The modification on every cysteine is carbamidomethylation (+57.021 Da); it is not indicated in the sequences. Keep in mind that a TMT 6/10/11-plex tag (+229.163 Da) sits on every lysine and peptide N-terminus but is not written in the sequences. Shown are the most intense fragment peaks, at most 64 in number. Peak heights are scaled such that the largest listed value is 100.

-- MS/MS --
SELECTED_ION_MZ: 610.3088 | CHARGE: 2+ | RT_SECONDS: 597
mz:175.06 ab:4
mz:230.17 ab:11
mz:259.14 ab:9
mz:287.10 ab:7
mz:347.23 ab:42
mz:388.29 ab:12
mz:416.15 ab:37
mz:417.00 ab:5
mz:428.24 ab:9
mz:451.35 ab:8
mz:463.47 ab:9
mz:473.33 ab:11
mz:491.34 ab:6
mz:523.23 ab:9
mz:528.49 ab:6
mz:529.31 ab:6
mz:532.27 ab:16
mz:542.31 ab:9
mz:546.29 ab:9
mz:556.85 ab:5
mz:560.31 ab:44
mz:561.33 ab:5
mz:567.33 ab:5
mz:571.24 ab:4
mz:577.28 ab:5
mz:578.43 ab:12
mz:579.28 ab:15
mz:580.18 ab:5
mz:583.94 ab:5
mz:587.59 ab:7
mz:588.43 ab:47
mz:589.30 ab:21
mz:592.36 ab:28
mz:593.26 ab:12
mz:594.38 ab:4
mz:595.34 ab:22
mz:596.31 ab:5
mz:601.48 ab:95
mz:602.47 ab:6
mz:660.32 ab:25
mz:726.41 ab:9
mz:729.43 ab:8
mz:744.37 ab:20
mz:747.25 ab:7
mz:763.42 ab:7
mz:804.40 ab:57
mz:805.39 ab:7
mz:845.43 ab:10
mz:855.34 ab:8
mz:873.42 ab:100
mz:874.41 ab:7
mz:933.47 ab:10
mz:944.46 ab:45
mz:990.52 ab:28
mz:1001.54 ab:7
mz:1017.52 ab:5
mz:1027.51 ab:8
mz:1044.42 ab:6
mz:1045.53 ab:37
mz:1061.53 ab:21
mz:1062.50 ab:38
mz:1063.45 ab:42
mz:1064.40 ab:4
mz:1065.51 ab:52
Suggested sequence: GEGSPSEATR
Match confidence: 99%
Mods: only the fixed ones
Monoisotopic mass: 1218.6043 Da
Precursor mass error: -1.1 ppm
Share of listed intensity explained: 58%
Backbone bonds with an ion: 8 of 9
Protein: Uncharacterized protein C6orf132 (C6orf132, Q5T0Z8)
Position in protein: 733-742
Species: Homo sapiens
What each peak is:
y1 +R 175.06
y3 +AT 347.23
y6 +PSE 660.32
y7 +S 747.25
y8 +G 804.40
y9 +E 933.47
b1 +G 287.10
b2 +E 416.15
b3 +G 473.33
b4 +S 560.31
b6 +PS 744.37
b7 +E 873.42
b8 +A 944.46
b9 +T 1045.53
y5-NH3 546.29
y7-H2O 729.43
b4-H2O 542.31
b6-H2O 726.41
b7-H2O 855.34
b9-H2O 1027.51
a2 388.29
a4 532.27
a7 845.43
a9 1017.52
a1 or y2-NH3 259.14
precursor-H2O^2 601.48
b2 iso1 417.00
b4 iso1 561.33
y8 iso1 805.39
b7 iso1 874.41

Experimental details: Species of origin: Homo sapiens. Sample conditions: fraction: 2. Peptides were produced with trypsin as the protease. MS instrument: Orbitrap Fusion Lumos | fragmentation: CID. MS2 resolution: low (0.5 m/z tolerance).